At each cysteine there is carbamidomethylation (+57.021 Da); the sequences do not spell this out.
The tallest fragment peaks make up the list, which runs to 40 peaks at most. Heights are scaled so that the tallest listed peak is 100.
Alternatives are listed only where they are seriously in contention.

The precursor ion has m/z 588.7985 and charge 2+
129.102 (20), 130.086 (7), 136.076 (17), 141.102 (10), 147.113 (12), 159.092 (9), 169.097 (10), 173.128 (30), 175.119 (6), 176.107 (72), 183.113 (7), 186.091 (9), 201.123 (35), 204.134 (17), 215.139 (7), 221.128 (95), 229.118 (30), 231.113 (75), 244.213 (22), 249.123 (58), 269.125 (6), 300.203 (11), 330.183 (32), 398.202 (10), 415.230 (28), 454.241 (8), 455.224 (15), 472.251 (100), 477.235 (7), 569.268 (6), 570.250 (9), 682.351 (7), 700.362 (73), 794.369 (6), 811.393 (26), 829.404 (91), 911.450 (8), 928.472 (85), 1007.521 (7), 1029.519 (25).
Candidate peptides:
#1 FTVELDGPNGK (99%)
Modifications: none
Elemental formula: C52H81N13O18
Theoretical neutral mass: 1175.5823 Da
Explained intensity: 83%
Protein: Filamin 2, putative (EHI_104630, C4LZ72)
Measured neutral mass: 1175.582 Da
Order not fixed by the main ion series: L5-D6, P8-N9
Assigned peaks:
- y1-H2O, 129.102
- y1-NH3, 130.086
- y1, 147.113
- internal-TV-CO, 173.128
- internal-TV-H2O, 183.113
- internal-TV, 201.123
- y2, 204.134
- a2, 221.128
- internal-VE, 229.118
- b2-H2O, 231.113
- b2, 249.123
- internal-GPN, 269.125
- b3-H2O, 330.183
- y4-NH3, 398.202
- y4, 415.230
- y5-NH3, 455.224
- y5, 472.251
- b4, 477.235
- y6-H2O, 569.268
- y6-NH3, 570.250
- y7-H2O, 682.351
- y7, 700.362
- y8-H2O, 811.393
- y8, 829.404
- y9-NH3, 911.450
- y9, 928.472
- y10, 1029.519

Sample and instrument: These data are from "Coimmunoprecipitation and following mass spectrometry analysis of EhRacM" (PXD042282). The specimen is from Entamoeba histolytica HM-1:IMSS. Conditions of this sample: strain: HM-1:IMSS; material: trophozoites; genotype: HA-EhRacM overexpression; treatment: DSP crosslinking; medium: BIS medium; extract: anti-HA co-immunoprecipitation eluate. Protease used: trypsin. Analysis was carried out on Orbitrap Fusion Lumos.